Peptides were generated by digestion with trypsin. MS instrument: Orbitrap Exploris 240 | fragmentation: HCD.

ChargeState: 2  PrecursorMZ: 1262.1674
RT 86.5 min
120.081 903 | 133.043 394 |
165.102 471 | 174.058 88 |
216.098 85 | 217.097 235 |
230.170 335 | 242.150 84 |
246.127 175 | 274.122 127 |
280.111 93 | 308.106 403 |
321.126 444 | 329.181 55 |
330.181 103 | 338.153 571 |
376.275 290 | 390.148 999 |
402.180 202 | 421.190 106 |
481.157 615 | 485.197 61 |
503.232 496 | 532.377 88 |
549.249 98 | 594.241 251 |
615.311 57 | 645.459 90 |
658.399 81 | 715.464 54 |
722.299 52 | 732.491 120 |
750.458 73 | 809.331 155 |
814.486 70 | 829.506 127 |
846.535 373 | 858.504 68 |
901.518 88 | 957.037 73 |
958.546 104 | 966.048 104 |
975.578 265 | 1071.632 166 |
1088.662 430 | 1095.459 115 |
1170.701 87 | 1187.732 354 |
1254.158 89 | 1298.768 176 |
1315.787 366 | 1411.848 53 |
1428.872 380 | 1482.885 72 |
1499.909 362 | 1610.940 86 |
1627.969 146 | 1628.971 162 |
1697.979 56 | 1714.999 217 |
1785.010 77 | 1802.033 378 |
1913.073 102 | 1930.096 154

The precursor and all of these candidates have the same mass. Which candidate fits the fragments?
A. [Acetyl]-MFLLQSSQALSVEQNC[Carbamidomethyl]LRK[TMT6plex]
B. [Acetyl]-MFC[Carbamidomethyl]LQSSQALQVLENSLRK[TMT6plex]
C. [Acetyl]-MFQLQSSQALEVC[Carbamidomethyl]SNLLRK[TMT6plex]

Option: B; peptide: [Acetyl]-MFC[Carbamidomethyl]LQSSQALQVLENSLRK[TMT6plex].

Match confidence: 0.99
Fragment annotation: y1 (376.275), y2 (532.377), y3 (645.459), y4 (732.491), y5 (846.535), y6 (975.578), y7 (1088.662), y8 (1187.732), y9 (1315.787), y9++ (658.399), y10 (1428.872), y11 (1499.909), y11++ (750.458), y12 (1627.969), y12++ (814.486), y13 (1714.999), y14 (1802.033), y14++ (901.518), y15 (1930.096), b1 (174.058), b2 (321.126), b3 (481.157), b4 (594.241), b5 (722.299), b6 (809.331), b9 (1095.459), y4-NH3 (715.464), y5-NH3 (829.506), y6-NH3 (958.546), y7-NH3 (1071.632), y8-NH3 (1170.701), y9-NH3 (1298.768), y10-NH3 (1411.848), y11-NH3 (1482.885), y12-NH3 (1610.940), y13-NH3 (1697.979), y14-NH3 (1785.010), y15-NH3 (1913.073), y15-NH3++ (957.037), int(QS) (216.098), int(LQ) (242.150), int(C[Carbamidomethyl]L-CO) (246.127), int(C[Carbamidomethyl]L) (274.122), int(FC[Carbamidomethyl]-CO) (280.111), int(FC[Carbamidomethyl]) (308.106), int(LQS) (329.181), int(C[Carbamidomethyl]LQ) (402.180), int(FC[Carbamidomethyl]L) (421.190), int(FC[Carbamidomethyl]LQ) (549.249), immonium F (120.081), immonium C(cam) (133.043), tag ion (230.170), y12 M+1 (1628.971)